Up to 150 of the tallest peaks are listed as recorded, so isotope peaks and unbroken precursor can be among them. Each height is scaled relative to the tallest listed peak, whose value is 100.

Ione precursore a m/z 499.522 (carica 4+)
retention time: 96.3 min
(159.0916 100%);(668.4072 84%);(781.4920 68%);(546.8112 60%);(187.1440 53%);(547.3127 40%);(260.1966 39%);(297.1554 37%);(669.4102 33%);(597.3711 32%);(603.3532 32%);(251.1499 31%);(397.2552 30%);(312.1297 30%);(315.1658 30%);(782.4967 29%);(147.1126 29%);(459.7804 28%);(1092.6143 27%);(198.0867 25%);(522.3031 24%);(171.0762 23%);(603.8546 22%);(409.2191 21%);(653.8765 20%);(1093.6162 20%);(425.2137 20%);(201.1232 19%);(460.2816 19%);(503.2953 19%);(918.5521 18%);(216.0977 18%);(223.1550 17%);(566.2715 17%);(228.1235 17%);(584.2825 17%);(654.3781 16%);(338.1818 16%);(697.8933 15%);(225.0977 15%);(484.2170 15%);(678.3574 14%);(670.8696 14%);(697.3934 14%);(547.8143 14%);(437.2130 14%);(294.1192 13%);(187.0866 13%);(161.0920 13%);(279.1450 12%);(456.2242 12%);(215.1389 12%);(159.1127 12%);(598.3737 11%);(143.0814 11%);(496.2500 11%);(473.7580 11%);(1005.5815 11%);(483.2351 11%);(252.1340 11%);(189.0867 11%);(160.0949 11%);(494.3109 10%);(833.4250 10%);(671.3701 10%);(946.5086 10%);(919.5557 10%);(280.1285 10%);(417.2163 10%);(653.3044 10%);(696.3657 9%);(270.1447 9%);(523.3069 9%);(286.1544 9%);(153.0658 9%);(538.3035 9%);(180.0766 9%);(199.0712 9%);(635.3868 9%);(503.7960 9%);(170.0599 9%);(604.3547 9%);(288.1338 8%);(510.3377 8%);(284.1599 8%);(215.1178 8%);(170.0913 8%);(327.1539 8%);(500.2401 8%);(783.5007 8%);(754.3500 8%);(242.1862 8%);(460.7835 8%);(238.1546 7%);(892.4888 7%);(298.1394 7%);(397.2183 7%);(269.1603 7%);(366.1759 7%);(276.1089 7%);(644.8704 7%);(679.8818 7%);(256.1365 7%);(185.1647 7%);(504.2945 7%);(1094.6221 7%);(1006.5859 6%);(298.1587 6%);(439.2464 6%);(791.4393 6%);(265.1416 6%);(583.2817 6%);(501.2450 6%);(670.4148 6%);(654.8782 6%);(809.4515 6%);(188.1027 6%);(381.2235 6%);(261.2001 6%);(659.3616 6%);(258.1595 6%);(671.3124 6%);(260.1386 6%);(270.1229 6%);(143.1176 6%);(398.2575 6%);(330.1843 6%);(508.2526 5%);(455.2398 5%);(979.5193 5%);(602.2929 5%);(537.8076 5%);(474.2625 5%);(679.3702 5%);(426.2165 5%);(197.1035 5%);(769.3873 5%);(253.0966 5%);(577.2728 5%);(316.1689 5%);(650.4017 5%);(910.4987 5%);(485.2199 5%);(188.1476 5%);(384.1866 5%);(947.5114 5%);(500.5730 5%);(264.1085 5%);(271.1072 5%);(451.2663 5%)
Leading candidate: QSVWTSTISSHLASLHLK
Confidence: 99%
Monoisotopic mass: 1994.0585 Da | Bond coverage: 15 of 17 | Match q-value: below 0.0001 | From protein: Dihydropteridine reductase (A0A8C4FEM5) | Taxon: Dicentrarchus labrax | Order not fixed by the main ion series: Q1-S2, W4-T5
Fragment annotation: 147.1126 -> y1 +K, 260.1966 -> y2 +L, 397.2552 -> y3 +H, 510.3377 -> y4 +L, 597.3711 -> y5 +S, 668.4072 -> y6 +A, 781.4920 -> y7 +L, 918.5521 -> y8 +H, 459.7804 -> y8²⁺, 1005.5815 -> y9 +S, 503.2953 -> y9²⁺, 1092.6143 -> y10 +S, 546.8112 -> y10²⁺, 603.3532 -> y11²⁺ +I, 653.8765 -> y12²⁺ +T, 697.3934 -> y13²⁺ +S, 216.0977 -> b2 +QS, 315.1658 -> b3 +V, 602.2929 -> b5 +WT, 242.1862 -> y2-H2O, 650.4017 -> y6-H2O, 451.2663 -> y8-NH3²⁺, 537.8076 -> y10-H2O²⁺, 538.3035 -> y10-NH3²⁺, 644.8704 -> y12-H2O²⁺, 198.0867 -> b2-H2O, 199.0712 -> b2-NH3, 297.1554 -> b3-H2O, 298.1394 -> b3-NH3, 483.2351 -> b4-H2O, 484.2170 -> b4-NH3, 584.2825 -> b5-H2O, 671.3124 -> b6-H2O, 188.1027 -> a2, 161.0920 -> int(TS-CO), 171.0762 -> int(TS-H2O), 187.1440 -> int(TI-CO), 189.0867 -> int(TS), 197.1035 -> int(SH-CO), 201.1232 -> int(IS), 215.1389 -> int(TI), 223.1550 -> int(HL-CO), 225.0977 -> int(SH), 251.1499 -> int(HL), 258.1595 -> int(VW-CO), 260.1386 -> int(WT-CO), 270.1229 -> int(WT-H2O), 286.1544 -> int(VW), 288.1338 -> int(WT), 294.1192 -> int(SSH-H2O), 312.1297 -> int(SSH), 338.1818 -> int(SHL), 409.2191 -> int(SHLA), 425.2137 -> int(ISSH), 159.0916 -> imm(W), 160.0949 -> imm(W) isotope, 188.1476 -> int(TI-CO) isotope, 261.2001 -> y2 isotope, 298.1587 -> b3-H2O isotope, 316.1689 -> b3 isotope, 398.2575 -> y3 isotope, 426.2165 -> int(ISSH) isotope, 460.2816 -> y8²⁺ isotope, 460.7835 -> y8²⁺ 2nd isotope, 485.2199 -> b4-NH3 isotope, 503.7960 -> y9²⁺ isotope, 504.2945 -> y9²⁺ 2nd isotope, 547.3127 -> y10²⁺ isotope, 547.8143 -> y10²⁺ 2nd isotope, 598.3737 -> y5 isotope, 603.8546 -> y11²⁺ isotope, 604.3547 -> y11²⁺ 2nd isotope, 654.3781 -> y12²⁺ isotope, 654.8782 -> y12²⁺ 2nd isotope, 669.4102 -> y6 isotope, 670.4148 -> y6 2nd isotope, 697.8933 -> y13²⁺ isotope, 782.4967 -> y7 isotope, 783.5007 -> y7 2nd isotope, 919.5557 -> y8 isotope, 1006.5859 -> y9 isotope, 1093.6162 -> y10 isotope, 1094.6221 -> y10 2nd isotope

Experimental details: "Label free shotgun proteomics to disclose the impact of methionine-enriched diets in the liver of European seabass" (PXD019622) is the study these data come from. The sample comes from Dicentrarchus labrax. Recorded for this sample: material: liver; time: 85 days of feeding. Proteins were digested with trypsin. Data were collected on Q Exactive.